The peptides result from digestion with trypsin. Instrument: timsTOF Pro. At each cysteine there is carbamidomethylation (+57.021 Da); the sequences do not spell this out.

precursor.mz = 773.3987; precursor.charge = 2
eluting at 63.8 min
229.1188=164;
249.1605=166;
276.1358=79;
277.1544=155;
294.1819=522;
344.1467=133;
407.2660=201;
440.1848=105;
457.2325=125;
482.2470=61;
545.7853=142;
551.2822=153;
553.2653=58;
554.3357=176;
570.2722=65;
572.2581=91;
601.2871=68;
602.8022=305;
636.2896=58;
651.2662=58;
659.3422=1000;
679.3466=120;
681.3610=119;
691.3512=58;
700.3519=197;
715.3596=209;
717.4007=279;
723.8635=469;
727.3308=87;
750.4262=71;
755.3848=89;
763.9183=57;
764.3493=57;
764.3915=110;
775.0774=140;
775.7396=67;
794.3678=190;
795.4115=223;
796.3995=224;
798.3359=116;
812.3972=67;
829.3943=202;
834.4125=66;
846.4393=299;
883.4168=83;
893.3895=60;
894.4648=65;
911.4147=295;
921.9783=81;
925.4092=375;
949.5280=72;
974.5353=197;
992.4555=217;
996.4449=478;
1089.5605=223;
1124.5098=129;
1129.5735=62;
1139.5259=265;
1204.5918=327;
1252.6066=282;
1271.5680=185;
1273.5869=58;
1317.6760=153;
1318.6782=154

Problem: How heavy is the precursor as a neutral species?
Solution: Computed: 1544.783 Da. Method: (m/z − 1.00728) × 2.

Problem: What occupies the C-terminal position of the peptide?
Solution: K = lysine.

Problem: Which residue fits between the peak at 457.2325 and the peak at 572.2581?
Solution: The step is 115.0256; aspartate (D) has residue mass 115.0269 and matches it.

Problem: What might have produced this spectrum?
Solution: VEIDDKEYFIFK
Match probability: 99%
Other possibilities: none

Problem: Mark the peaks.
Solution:
294.1819 → y(2)
407.2660 → y(3)
554.3357 → y(4)
717.4007 → y(5)
846.4393 → y(6)
974.5353 → y(7)
1089.5605 → y(8)
1204.5918 → y(9)
602.8022 → y(9)^2
1317.6760 → y(10)
659.3422 → y(10)^2
723.8635 → y(11)^2
229.1188 → b(2)
457.2325 → b(4)
572.2581 → b(5)
700.3519 → b(6)
829.3943 → b(7)
992.4555 → b(8)
1139.5259 → b(9)
570.2722 → b(9)^2
1252.6066 → b(10)
277.1544 → y(2)-NH3
764.3915 → precursor-H2O^2
344.1467 → internal IDD
440.1848 → internal EYF
553.2653 → internal EYFI
1318.6782 → y(10) isotope

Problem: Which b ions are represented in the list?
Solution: b2, b4, b5, b6, b7, b8, b9 and b10.

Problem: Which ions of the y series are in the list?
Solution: y2, y3, y4, y5, y6, y7, y8, y9, y10 and y11.